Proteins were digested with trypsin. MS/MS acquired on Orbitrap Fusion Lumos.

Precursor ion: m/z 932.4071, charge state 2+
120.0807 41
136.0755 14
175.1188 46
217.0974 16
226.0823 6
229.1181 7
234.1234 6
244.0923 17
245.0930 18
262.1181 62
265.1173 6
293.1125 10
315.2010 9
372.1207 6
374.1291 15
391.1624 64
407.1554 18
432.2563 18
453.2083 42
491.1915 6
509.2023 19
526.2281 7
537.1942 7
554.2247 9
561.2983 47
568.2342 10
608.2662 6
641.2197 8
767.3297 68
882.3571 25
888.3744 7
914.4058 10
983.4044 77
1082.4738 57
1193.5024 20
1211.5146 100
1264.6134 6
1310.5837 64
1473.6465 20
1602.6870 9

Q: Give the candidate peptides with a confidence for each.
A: FNEYVEVTDAQDYDR
Confidence in the match: almost certain, 99%
Could also be: none found

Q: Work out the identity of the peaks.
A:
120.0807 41 imm. F
136.0755 14 imm. Y
175.1188 46 y1
217.0974 16 ?
226.0823 6 int NE-H2O
229.1181 7 int VE
234.1234 6 a2
244.0923 17 int NE
245.0930 18 b2-NH3
262.1181 62 b2
265.1173 6 int EY-CO
293.1125 10 int EY
315.2010 9 ?
372.1207 6 ?
374.1291 15 ?
391.1624 64 b3
407.1554 18 int NEY
432.2563 18 ?
453.2083 42 y3
491.1915 6 ?
509.2023 19 ?
526.2281 7 a4
537.1942 7 b4-NH3
554.2247 9 b4
561.2983 47 ?
568.2342 10 y4
608.2662 6 ?
641.2197 8 ?
767.3297 68 y6
882.3571 25 y7
888.3744 7 ?
914.4058 10 ?
983.4044 77 y8
1082.4738 57 y9
1193.5024 20 y10-H2O
1211.5146 100 y10
1264.6134 6 ?
1310.5837 64 y11
1473.6465 20 y12
1602.6870 9 y13

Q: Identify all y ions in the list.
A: y1, y3, y4, y6, y7, y8, y9, y10, y11, y12 and y13.

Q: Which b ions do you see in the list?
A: b2, b3 and b4.

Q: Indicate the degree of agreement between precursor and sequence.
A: Error +2.0 ppm vs. calculated m/z 932.4052.